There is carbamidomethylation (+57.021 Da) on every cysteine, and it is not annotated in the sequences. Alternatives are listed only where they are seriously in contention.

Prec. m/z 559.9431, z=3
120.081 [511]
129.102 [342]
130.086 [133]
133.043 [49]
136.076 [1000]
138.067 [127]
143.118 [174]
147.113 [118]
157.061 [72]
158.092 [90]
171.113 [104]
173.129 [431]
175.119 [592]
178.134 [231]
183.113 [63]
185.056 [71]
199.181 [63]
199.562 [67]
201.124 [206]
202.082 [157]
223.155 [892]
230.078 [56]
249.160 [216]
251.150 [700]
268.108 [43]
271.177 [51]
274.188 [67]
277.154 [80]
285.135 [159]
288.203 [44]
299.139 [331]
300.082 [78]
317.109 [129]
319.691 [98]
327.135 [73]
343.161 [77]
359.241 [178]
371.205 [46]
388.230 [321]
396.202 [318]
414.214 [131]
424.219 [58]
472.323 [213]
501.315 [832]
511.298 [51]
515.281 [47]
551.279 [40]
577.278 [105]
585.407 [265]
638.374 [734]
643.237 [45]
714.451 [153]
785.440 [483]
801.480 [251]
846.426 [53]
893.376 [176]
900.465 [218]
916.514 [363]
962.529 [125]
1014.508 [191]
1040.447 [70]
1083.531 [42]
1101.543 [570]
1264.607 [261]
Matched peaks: 175.119 is y_1, 274.188 is y_2, 388.230 is y_3, 501.315 is y_4, 638.374 is y_5, 319.691 is y_5++, 785.440 is y_6, 900.465 is y_7, 1014.508 is y_8, 1101.543 is y_9, 551.279 is y_9++, 1264.607 is y_10, 251.150 is b_2, 414.214 is b_3, 577.278 is b_4, 893.376 is b_7, 1040.447 is b_8, 158.092 is y_1-NH3, 371.205 is y_3-NH3, 1083.531 is y_9-H2O, 396.202 is b_3-H2O, 223.155 is a_2, 202.082 is int(SN), 230.078 is int(ND), 249.160 is int(LY-CO), 277.154 is int(LY), 285.135 is int(FH), 299.139 is int(YY-CO), 317.109 is int(SND), 327.135 is int(YY), 120.081 is F immonium, 136.076 is Y immonium
Call: HLYYSNDFHINVR
Reliability: 99%
Modified residues: none | Elemental formula: C77H108N22O21 | Precursor mass error: +0.9 ppm | Explained intensity: 69% | Bond coverage: 11 of 12 | Precursor neutral mass: 1676.807 Da | Residues whose order the peaks leave open: H1-L2

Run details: The sample material stems from Schistosoma mansoni. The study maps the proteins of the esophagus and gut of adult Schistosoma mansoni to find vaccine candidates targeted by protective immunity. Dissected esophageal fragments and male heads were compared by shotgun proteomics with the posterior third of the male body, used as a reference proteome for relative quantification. Sample conditions: material: esophageal fragment; time: adult, 45 days after mouse infection. The proteins had been digested by trypsin.